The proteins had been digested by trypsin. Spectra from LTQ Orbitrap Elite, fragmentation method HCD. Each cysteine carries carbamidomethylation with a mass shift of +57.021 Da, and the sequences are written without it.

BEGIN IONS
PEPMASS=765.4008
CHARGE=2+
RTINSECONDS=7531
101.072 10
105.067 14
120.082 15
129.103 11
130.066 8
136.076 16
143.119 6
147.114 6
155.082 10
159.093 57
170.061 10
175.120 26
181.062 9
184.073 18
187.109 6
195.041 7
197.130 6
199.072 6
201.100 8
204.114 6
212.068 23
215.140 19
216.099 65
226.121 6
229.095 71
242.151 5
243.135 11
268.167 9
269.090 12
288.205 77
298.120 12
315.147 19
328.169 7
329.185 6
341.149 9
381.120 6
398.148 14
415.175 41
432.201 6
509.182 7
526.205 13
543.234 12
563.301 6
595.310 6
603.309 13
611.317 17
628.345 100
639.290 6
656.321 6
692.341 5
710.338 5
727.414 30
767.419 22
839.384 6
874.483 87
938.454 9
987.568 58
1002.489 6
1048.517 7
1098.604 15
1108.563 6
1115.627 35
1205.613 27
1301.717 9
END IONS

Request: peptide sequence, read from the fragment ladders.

Precursor record: m/z 765.4008 | charge 2+ | neutral mass 1528.787 Da.

y ions: C-terminus first, starting mass water plus a proton (19.018):
y1 175.120: +156.102 = R
y2 288.205: +113.085 = L/I
y 628.345: +340.140 = a gap, left open
y 727.414: +99.069 = V
y 874.483: +147.069 = F
y 987.568: +113.085 = L/I
y 1115.627: +128.059 = Q
y 1301.717: +186.090 = W
MH+ - last y ion: 228.08 = tentatively M + P, or N + N, order unknown

The b ladder begins at 1.007 (a proton) and is read from the N-terminus:
b2 229.095: +228.088 = tentatively M + P, or N + N, order unknown
b3 415.175: +186.080 = W
b4 543.234: +128.059 = Q
b5 656.321: +113.087 = L/I

Together the steps give [228.088]WQLFV[340.140]LR, with each open stretch written as its mass. Mass does not tell L from I, so L stands for either.

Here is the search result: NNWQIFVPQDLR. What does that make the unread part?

- NN: calculated 228.086, observed 228.088
- PQD: calculated 340.138, observed 340.140
Peptide mass: 1528.779 Da (calculated).

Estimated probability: 0.99
Peak identities: {"immonium Q": 101.072, "immonium F": 120.082, "immonium W": 159.093, "y1": 175.120, "internal VP": 197.130, "a2": 201.100, "b2-NH3": 212.068, "internal PQ": 226.121, "b2": 229.095, "internal QI": 242.151, "y2": 288.205, "internal WQ": 315.147, "internal PQD": 341.149, "b3-NH3": 398.148, "b3": 415.175, "b4-NH3": 526.205, "b4": 543.234, "y5-NH3": 611.317, "y5": 628.345, "b5-NH3": 639.290, "b5": 656.321, "y6": 727.414, "y7": 874.483, "y8": 987.568, "y9-NH3": 1098.604, "y9": 1115.627, "y10": 1301.717}